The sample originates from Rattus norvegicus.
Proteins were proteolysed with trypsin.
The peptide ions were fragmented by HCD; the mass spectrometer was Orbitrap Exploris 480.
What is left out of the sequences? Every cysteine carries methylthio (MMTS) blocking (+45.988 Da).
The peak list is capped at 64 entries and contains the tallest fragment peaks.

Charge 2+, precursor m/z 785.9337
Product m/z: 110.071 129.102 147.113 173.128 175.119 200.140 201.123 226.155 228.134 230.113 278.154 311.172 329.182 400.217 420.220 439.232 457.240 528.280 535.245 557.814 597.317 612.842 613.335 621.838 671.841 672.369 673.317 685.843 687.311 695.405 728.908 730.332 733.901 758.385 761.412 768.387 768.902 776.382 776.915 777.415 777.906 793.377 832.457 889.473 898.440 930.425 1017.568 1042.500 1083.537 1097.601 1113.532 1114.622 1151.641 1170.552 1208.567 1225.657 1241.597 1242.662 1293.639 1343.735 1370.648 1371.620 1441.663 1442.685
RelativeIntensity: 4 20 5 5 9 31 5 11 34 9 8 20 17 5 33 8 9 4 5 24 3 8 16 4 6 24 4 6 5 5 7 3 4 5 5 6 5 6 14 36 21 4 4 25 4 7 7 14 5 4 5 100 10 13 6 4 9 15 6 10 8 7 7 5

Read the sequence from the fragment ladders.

With a charge of 2+, the precursor at m/z 785.9337 amounts to 1569.853 Da as a neutral molecule.

The y series goes from the C-terminus, and its starting value is water plus a proton (19.018):
y1 175.119: +156.101 = R
y(n) 420.220: +245.101 = maybe M + N; order not shown
y(n) 535.245: +115.025 = D
y(n) 761.412: +226.167 = possibly L/I + L/I
y(n) 832.457: +71.045 = A
y(n) 889.473: +57.016 = G
y(n) 1017.568: +128.095 = K
y(n) 1114.622: +97.054 = P
y(n) 1343.735: +229.113 = maybe Q + T; order not shown
From the final y ion to the whole peptide (MH+): 227.13 = maybe A + R, or L/I + N, or Q + V; order not shown

b-ion series, N-terminus onward, starting at 1.007 (a proton):
b2 228.134: +227.127 = maybe A + R, or L/I + N, or Q + V; order not shown
b3 329.182: +101.048 = T
b4 457.240: +128.058 = Q
b(n) 1151.641: +694.401 = an unread stretch

What the steps support is {227.127}TQPKGA{226.167}D{245.101}R; they leave the rest open.

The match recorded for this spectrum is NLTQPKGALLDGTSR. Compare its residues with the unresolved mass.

227.127 = NL (calculated 227.127)
226.167 = LL (calculated 226.168)
245.101 = GTS (calculated 245.101)
Total: 1569.847 Da calculated, 1569.853 Da from the precursor.

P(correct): 99%
Annotation: 175.119 [y1] | 200.140 [a2] | 226.155 [internal PK] | 228.134 [b2] | 230.113 [internal TQ] | 311.172 [b3-H2O] | 329.182 [b3] | 420.220 [y4] | 439.232 [b4-H2O] | 457.240 [b4] | 535.245 [y5] | 557.814 [y11++] | 612.842 [y12-H2O++] | 613.335 [y12-NH3++] | 621.838 [y12++] | 672.369 [y13++] | 728.908 [y14++] | 761.412 [y7] | 777.415 [precursor-NH3++] | 832.457 [y8] | 889.473 [y9] | 1017.568 [y10] | 1097.601 [y11-NH3] | 1114.622 [y11] | 1151.641 [b11] | 1225.657 [y12-NH3] | 1343.735 [y13]